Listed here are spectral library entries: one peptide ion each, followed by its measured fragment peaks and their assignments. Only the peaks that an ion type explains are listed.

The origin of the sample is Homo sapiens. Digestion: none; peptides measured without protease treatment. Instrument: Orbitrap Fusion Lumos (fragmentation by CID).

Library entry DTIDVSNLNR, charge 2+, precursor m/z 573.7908
217.081 [4] "b2"
289.161 [15] "y2"
312.155 [19] "b3-H2O"
330.166 [4] "b3"
402.245 [11] "y3"
427.183 [5] "b4-H2O"
445.192 [16] "b4"
465.753 [20] "y8++"
516.292 [19] "y4"
526.250 [27] "b5-H2O"
544.261 [48] "b5"
586.295 [4] "y5-NH3"
603.321 [100] "y5"
613.284 [6] "b6-H2O"
631.292 [9] "b6"
702.389 [27] "y6"
727.330 [3] "b7-H2O"
800.391 [4] "y7-NH3"
817.416 [61] "y7"
841.400 [4] "b8-NH3"
858.421 [15] "b8"
930.500 [15] "y8"
972.466 [4] "b9"
P(correct): 0.99

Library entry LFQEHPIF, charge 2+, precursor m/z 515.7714
166.086 [11] "y1"
211.144 [3] "int PI"
233.165 [42] "a2"
261.159 [28] "b2"
376.223 [20] "y3"
376.689 [4] "b6++"
385.694 [6] "y6++"
389.217 [7] "b3"
433.231 [27] "b7++"
459.229 [9] "y7++"
495.270 [10] "y4-H2O"
624.314 [4] "y5-H2O"
642.324 [26] "y5"
655.319 [26] "b5"
752.373 [22] "b6"
753.362 [22] "y6-NH3"
770.383 [100] "y6"
865.456 [37] "b7"
917.451 [11] "y7"
P(correct): 0.99

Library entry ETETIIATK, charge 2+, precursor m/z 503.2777
248.161 [9] "y2"
319.197 [57] "y3"
432.281 [100] "y4"
443.177 [17] "b4-H2O"
545.365 [29] "y5"
556.261 [37] "b5-H2O"
646.414 [12] "y6"
669.347 [41] "b6-H2O"
740.386 [15] "b7-H2O"
859.444 [10] "b8"
P(correct): 0.99

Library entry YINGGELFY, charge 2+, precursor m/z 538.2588
182.081 [33] "y1"
329.149 [33] "y2"
391.196 [8] "b3"
442.233 [28] "y3"
505.240 [4] "b5"
571.275 [5] "y4"
634.283 [34] "b6"
685.321 [4] "y6"
730.342 [8] "b7-NH3"
747.367 [32] "b7"
876.427 [7] "b8-H2O"
877.410 [25] "b8-NH3"
894.436 [100] "b8"
P(correct): 0.99

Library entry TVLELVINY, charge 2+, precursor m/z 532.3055
173.128 [2] "a2"
182.081 [7] "y1"
201.123 [4] "b2"
228.134 [8] "int IN"
279.097 [4] "y2-NH3"
296.124 [23] "y2"
392.181 [7] "y3-NH3"
409.208 [97] "y3"
443.251 [8] "b4"
508.275 [22] "y4"
538.323 [3] "b5-H2O"
556.334 [22] "b5"
621.362 [8] "y5"
637.393 [13] "b6-H2O"
655.402 [100] "b6"
750.408 [2] "y6"
750.477 [5] "b7-H2O"
768.487 [29] "b7"
863.486 [10] "y7"
882.529 [21] "b8"
P(correct): 0.99